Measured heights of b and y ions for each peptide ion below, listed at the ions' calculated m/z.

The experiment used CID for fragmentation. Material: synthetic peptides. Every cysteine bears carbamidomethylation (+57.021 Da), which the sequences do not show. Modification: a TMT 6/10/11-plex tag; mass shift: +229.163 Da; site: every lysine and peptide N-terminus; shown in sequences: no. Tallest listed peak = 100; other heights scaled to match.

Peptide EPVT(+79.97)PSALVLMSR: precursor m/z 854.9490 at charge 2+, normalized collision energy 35
359.213 22 b1
393.191 2 y3
456.266 2 b2
487.279 1 y9²⁺
506.276 2 y4
555.334 4 b3
577.786 4 y10²⁺
605.344 9 y5
627.320 5 y11²⁺
675.846 12 y12²⁺
718.428 5 y6
736.348 1 b4
789.465 5 y7
833.401 4 b5
973.550 100 y9
1104.554 3 b8
1203.622 2 b9
1253.632 5 y11
1316.706 2 b10
1350.685 14 y12

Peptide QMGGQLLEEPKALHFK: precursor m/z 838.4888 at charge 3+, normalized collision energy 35
330.705 3 y3²⁺
358.229 11 b1
376.276 18 y1
422.766 1 y5²⁺
489.269 10 b2
523.344 26 y2
546.291 7 b3
601.395 2 y6²⁺
603.312 4 b4
649.921 100 y7²⁺
660.403 28 y3
714.442 31 y8²⁺
731.371 17 b5
773.487 19 y4
778.964 9 y9²⁺
844.455 16 b6
870.990 17 b12²⁺
892.048 6 y11²⁺
927.532 22 b13²⁺
956.077 2 y12²⁺
957.539 10 b7
984.588 9 y13²⁺
996.061 15 b14²⁺
1013.099 23 y14²⁺
1069.595 18 b15²⁺
1078.619 39 y15²⁺
1086.582 24 b8
1201.782 4 y6
1215.624 38 b9
1298.835 11 y7
1427.877 4 y8
1556.920 2 y9
1669.935 1 b11
1854.056 1 b13

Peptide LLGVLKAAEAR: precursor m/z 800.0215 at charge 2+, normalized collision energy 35
246.156 37 y2
343.254 58 b1
375.199 8 y3
437.769 3 y6²⁺
446.236 12 y4
456.338 42 b2
494.311 5 y7²⁺
513.360 32 b3
517.273 18 y5
541.889 8 b6²⁺
543.845 5 y8²⁺
572.356 24 y9²⁺
577.407 19 b7²⁺
612.428 60 b4
612.926 12 b8²⁺
628.898 30 y10²⁺
677.447 40 b9²⁺
712.966 48 b10²⁺
725.512 29 b5
874.531 29 y6
987.615 48 y7
1082.770 29 b6
1086.683 18 y8
1143.705 91 y9
1153.807 19 b7
1224.844 22 b8
1256.789 80 y10
1353.887 100 b9
1424.924 26 b10

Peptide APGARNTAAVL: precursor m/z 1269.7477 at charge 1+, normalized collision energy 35
455.282 3 b3
526.319 7 b4
588.335 1 y6
682.420 25 b5
744.436 6 y7
796.463 20 b6
815.473 6 y8
872.495 3 y9
897.510 11 b7
968.547 10 b8
969.548 65 y10
1039.585 34 b9
1138.653 100 b10

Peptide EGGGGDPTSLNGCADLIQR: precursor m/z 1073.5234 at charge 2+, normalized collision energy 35
359.213 3 b1
416.262 2 y3
473.256 2 b3
529.346 18 y4
530.277 3 b4
587.299 3 b5
644.373 1 y5
702.326 100 b6
900.426 3 b8
932.462 98 y8
987.458 3 b9
1046.505 2 y9
1100.542 7 b10
1214.585 5 b11
1444.721 12 y13
1617.701 3 b15

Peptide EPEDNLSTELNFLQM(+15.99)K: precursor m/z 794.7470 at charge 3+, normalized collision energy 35
326.189 6 y3²⁺
359.213 17 b1
376.276 49 y1
382.731 9 y4²⁺
456.266 14 b2
513.286 14 y6²⁺
523.311 66 y2
569.828 6 y7²⁺
585.308 6 b3
634.350 17 y8²⁺
651.370 100 y3
684.873 3 y9²⁺
700.335 17 b4
728.389 11 y10²⁺
764.454 77 y4
814.378 17 b5
899.466 6 y13²⁺
911.522 29 y5
927.462 40 b6
1012.514 6 y15²⁺
1014.494 20 b7
1025.565 37 y6
1115.542 20 b8
1138.649 9 y7
1244.584 23 b9
1357.668 14 b10
1471.711 9 b11
1618.780 6 b12
1731.864 3 b13